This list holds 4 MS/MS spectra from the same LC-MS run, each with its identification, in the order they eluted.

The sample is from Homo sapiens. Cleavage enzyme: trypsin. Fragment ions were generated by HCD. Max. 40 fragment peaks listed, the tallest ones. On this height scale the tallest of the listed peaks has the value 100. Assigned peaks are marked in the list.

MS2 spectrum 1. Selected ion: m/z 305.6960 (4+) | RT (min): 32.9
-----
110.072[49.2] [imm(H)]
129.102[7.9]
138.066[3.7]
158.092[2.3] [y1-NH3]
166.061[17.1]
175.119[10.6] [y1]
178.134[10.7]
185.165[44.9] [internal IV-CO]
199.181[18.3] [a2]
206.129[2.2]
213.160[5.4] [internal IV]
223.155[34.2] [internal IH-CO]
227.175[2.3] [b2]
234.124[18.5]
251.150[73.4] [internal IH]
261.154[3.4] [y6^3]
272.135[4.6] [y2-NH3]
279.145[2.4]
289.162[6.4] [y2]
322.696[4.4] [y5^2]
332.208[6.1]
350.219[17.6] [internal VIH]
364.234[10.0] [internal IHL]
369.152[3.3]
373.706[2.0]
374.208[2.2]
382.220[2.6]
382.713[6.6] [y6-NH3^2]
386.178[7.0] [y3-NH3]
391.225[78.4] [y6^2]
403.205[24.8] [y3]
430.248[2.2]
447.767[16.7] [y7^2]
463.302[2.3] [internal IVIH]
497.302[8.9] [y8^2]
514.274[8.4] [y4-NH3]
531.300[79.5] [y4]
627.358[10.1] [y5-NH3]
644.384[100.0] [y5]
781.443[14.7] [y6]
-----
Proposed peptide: LIVIHLKNNR - 99%
Elemental formula: C55H98N18O13
Calculated mass: 1218.7561 Da
Protein: F-box only protein 15 (FBXO15, Q8NCQ5)
Residues: 389-398
Neutral mass: 1218.755 Da
Order taken from the database: none

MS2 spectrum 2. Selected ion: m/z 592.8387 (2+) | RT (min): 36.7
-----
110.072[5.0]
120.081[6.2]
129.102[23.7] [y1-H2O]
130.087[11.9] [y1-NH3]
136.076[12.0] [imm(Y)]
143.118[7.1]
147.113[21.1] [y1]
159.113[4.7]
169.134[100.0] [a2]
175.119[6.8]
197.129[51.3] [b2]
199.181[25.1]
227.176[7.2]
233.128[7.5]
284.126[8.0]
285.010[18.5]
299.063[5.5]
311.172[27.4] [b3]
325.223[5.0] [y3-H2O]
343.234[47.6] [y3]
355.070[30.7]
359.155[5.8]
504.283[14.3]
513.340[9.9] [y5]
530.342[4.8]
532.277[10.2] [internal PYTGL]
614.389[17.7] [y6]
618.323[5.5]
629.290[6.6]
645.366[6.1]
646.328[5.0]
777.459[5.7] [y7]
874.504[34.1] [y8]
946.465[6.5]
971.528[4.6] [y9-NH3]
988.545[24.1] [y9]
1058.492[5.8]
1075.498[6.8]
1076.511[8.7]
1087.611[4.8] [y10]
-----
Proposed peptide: PVNPYTGLPVK - 99%
Elemental formula: C56H89N13O15
Calculated mass: 1183.6601 Da
Protein: F-box only protein 15 (FBXO15, Q8NCQ5)
Residues: 176-186
Neutral mass: 1183.663 Da
Order taken from the database: G7-L8, P9-V10

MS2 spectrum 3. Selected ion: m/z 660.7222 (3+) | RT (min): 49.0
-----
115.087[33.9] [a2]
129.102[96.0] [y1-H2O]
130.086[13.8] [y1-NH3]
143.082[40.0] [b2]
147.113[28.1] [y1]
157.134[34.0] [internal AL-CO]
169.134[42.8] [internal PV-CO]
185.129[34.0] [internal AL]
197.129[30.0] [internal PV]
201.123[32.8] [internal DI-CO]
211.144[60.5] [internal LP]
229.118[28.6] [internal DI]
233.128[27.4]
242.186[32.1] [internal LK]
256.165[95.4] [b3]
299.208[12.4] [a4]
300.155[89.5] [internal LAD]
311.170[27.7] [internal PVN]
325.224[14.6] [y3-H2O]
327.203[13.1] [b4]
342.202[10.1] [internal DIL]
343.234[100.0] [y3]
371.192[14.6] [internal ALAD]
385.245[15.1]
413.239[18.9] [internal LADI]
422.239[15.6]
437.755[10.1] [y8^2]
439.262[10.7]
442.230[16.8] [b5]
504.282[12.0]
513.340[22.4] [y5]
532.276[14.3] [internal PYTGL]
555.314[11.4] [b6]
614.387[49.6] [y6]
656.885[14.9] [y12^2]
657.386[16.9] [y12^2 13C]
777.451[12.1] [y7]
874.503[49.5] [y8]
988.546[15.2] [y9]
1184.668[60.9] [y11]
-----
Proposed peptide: AALADILKPVNPYTGLPVK - 99%
Elemental formula: C93H154N22O25
Calculated mass: 1979.1455 Da
Protein: F-box only protein 15 (FBXO15, Q8NCQ5)
Residues: 168-186
Neutral mass: 1979.145 Da
Order taken from the database: P9-V10, G15-L16, P17-V18

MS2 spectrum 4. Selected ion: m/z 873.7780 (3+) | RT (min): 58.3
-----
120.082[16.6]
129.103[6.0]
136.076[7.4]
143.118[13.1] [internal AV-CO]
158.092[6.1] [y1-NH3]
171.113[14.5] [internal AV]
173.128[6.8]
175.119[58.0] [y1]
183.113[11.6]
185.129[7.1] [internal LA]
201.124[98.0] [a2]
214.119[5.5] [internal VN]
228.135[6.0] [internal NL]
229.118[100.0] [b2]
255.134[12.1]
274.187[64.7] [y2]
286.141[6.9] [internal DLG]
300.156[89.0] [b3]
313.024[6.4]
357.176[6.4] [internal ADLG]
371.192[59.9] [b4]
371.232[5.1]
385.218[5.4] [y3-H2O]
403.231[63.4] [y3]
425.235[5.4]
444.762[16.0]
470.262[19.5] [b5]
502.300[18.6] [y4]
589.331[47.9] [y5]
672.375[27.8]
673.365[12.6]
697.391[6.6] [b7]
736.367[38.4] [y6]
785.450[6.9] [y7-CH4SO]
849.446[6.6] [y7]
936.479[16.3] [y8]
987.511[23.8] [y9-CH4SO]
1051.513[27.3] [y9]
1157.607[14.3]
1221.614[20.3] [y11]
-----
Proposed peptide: DLAAVNLDSSLADLGLDSLM(ox)SVEVR - 99%
Elemental formula: C110H187N29O42S
Calculated mass: 2618.3109 Da
Protein: Fatty acid synthase (FASN, P49327)
Residues: 2139-2163
Neutral mass: 2618.312 Da
Order taken from the database: D1-L2, N6-L7, D8-L14, G15-L16